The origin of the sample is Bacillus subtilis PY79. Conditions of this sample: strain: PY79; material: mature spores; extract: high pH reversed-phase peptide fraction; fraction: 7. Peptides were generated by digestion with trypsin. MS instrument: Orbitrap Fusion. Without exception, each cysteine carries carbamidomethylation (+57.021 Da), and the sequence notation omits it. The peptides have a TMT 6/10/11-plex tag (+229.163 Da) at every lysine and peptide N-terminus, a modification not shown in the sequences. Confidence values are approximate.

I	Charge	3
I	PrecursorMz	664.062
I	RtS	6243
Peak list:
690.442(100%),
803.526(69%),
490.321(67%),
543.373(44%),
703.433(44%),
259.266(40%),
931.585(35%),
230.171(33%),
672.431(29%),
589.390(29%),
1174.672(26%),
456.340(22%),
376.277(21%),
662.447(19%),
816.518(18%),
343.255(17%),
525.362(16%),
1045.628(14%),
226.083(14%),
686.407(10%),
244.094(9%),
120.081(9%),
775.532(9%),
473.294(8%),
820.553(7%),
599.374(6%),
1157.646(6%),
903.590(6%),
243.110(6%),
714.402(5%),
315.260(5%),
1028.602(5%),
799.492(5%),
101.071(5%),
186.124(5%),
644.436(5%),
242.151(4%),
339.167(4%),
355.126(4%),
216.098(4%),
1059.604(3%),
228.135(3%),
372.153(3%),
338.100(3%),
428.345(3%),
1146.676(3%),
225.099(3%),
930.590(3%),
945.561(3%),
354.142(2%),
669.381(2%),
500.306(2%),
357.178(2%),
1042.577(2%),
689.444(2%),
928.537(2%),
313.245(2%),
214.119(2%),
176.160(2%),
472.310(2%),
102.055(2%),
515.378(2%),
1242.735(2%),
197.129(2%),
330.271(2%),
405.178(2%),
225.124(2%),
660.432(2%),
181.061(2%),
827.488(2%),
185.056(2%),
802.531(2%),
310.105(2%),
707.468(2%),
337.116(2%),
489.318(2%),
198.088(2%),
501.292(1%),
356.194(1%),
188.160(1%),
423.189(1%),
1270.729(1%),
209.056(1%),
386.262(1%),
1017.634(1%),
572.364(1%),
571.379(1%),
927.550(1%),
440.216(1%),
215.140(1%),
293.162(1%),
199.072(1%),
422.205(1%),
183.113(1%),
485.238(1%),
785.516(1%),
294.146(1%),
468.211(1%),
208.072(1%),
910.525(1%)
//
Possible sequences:
#1 LISFLQNELNVNK | 0.99
PTMs: only the fixed ones; Formula: C85[13C]8H154N20[15N]2O25; Intensity explained: 85%; Cleavages seen: 12 of 12; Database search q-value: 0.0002; Taxon: Bacillus subtilis; Precursor neutral mass: 1989.164 Da; Residues the ladder does not order: none
Peaks accounted for: 690.442 (b4), 803.526 (b5), 490.321 (y2), 543.373 (b3), 703.433 (y4), 931.585 (b6), 230.171 (tag ion), 672.431 (b4-H2O), 589.390 (y3), 1174.672 (b8), 456.340 (b2), 376.277 (y1), 662.447 (a4), 816.518 (y5), 343.255 (b1), 525.362 (b3-H2O), 1045.628 (b7), 226.083 (NE-H2O internal), 686.407 (y4-NH3), 244.094 (NE internal), 120.081 (immonium F), 775.532 (a5), 473.294 (y2-NH3), 1157.646 (b8-NH3), 903.590 (a6), 243.110 (QN internal), 315.260 (a1), 1028.602 (b7-NH3), 799.492 (y5-NH3), 101.071 (immonium Q), 186.124 (NV-CO internal), 242.151 (LQ internal), 339.167 (NEL-H2O internal), 216.098 (NE-CO internal), 1059.604 (y7), 228.135 (LN internal), 372.153 (QNE internal), 428.345 (a2), 1146.676 (a8), 945.561 (y6), 354.142 (QNE-H2O internal), 357.178 (NEL internal), 1042.577 (y7-NH3), 928.537 (y6-NH3), 214.119 (NV internal), 472.310 (y2-H2O), 102.055 (immonium E), 515.378 (a3), 356.194 (LQN internal), 1270.729 (b9-NH3), 1017.634 (a7), 572.364 (y3-NH3), 571.379 (y3-H2O), 927.550 (y6-H2O), 485.238 (LQNE internal), 785.516 (b5-H2O)